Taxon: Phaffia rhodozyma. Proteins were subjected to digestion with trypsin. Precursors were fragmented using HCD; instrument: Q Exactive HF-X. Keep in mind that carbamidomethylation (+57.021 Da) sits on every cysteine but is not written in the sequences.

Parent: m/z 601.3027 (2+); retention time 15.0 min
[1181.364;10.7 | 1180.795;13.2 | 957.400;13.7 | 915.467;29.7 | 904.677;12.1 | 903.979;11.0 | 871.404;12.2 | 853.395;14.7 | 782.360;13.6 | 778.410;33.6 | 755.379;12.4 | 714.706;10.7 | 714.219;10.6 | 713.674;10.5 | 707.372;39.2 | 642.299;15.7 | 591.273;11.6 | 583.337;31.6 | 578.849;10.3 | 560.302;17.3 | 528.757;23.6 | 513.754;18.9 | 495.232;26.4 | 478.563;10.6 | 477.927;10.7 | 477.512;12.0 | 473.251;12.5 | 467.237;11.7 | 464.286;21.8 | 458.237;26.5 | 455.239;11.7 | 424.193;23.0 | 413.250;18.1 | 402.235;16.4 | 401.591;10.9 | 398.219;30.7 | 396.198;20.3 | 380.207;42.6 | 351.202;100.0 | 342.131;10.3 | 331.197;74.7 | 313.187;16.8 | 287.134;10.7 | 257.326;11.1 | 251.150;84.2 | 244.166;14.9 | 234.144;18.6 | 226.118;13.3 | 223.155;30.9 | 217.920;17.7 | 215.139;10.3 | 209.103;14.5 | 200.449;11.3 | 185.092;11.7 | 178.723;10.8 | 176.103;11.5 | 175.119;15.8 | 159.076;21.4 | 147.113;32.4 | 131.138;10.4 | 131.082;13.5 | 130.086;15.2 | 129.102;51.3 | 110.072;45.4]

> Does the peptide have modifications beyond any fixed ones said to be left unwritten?
No reportable modification.

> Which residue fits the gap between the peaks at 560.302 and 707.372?
The residue mass of phenylalanine (F) is 147.068, which matches the gap of 147.070.

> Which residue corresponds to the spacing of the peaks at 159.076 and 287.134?
The match is glutamine (Q): gap 128.058, residue mass 128.059.

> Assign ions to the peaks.
m/z 110.072: Imm-H
m/z 129.102: y1-H2O
m/z 130.086: y1-NH3
m/z 131.082: a2
m/z 147.113: y1
m/z 159.076: b2
m/z 234.144: y2
m/z 287.134: b3
m/z 313.187: y3-H2O
m/z 331.197: y3
m/z 396.198: a4
m/z 402.235: y4
m/z 424.193: b4
m/z 458.237: y9^2+
m/z 467.237: a5
m/z 495.232: b5
m/z 513.754: y10-NH3^2+
m/z 560.302: y6
m/z 642.299: b6
m/z 707.372: y7
m/z 778.410: y8
m/z 782.360: b8-H2O
m/z 853.395: b9-H2O
m/z 871.404: b9
m/z 915.467: y9

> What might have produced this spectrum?
- SAQHAFGTAPSK, probability 99%

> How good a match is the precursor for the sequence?
Referenced to the computed m/z of 601.3016, the error is +1.8 ppm.

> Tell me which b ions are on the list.
b2, b3, b4, b5, b6 and b9.

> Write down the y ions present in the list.
y1, y2, y3, y4, y6, y7, y8 and y9.

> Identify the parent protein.
Cell wall integrity protein scw1 (A0A0F7SH25), residues 1026 to 1037.